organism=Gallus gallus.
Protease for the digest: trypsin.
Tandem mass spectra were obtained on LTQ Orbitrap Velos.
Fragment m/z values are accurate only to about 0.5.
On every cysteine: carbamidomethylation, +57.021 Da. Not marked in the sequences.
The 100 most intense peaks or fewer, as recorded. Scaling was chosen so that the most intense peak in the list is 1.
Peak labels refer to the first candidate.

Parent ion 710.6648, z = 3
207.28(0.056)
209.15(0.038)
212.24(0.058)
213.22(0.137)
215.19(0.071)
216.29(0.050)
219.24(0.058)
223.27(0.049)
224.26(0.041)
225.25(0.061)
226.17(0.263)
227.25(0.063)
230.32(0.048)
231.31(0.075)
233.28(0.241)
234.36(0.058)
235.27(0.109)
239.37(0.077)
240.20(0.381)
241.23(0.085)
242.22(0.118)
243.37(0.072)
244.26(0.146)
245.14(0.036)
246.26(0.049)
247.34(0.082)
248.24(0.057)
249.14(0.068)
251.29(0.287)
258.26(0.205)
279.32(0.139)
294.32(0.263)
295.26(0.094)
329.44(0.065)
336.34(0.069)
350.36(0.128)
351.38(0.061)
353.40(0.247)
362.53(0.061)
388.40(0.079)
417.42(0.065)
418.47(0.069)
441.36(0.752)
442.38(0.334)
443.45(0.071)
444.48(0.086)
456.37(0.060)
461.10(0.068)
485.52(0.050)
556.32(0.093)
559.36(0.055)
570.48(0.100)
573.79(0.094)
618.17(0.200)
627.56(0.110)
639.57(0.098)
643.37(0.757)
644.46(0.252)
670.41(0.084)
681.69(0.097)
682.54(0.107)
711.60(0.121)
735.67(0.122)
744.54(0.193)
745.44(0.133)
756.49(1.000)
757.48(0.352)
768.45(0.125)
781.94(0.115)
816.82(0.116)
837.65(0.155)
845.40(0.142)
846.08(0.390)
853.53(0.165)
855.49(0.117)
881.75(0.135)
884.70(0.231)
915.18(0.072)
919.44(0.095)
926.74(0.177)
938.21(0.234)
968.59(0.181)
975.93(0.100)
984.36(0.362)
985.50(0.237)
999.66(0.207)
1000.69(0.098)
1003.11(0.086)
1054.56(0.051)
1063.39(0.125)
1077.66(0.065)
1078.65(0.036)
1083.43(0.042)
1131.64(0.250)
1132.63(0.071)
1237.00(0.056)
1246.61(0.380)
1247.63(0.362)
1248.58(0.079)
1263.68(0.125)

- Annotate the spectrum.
  y2 294.32, y3 441.36, y4 556.32, y5 643.37, y6 756.49, y7 884.70, y8 999.66, y9^2 573.79, y15^2 926.74, y16^2 984.36, b3 336.34, b6 768.45, b7 855.49, b9 1131.64, b10 1246.61, b12^2 744.54, b14^2 845.40, b12-H2O^2 735.67, a2 251.29, y5 M+1 644.46, y6 M+1 757.48, y8 M+1 1000.69, b9 M+1 1132.63, b10 M+1 1247.63

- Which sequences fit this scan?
  YDGFRESEFDKLSDFFK
Reliability: 99%
Alternative assignments: none in contention